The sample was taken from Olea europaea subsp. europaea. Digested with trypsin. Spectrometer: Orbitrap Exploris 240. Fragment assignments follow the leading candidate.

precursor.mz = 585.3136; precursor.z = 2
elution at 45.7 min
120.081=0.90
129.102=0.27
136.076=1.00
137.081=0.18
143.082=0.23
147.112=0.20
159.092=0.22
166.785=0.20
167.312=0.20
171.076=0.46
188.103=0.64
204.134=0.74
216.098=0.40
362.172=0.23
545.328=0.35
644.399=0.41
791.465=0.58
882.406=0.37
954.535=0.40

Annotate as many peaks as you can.
ion	m/z
y1	147.11
y2	204.13
y5	545.33
y6	644.40
y7	791.47
y8	954.54
b2	216.10
y1-18	129.10
a2	188.10
FVD internal	362.17
F immonium	120.08
Y immonium	136.08
Y immonium M+1	137.08

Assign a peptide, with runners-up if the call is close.
NTYFVDLLGK, very strong

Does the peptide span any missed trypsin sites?
No missed sites.

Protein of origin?
PRp27-like protein (OLEA9_A082513, I6ZPI0), residues 205 to 214; the same sequence is also encoded elsewhere (other genes: 1).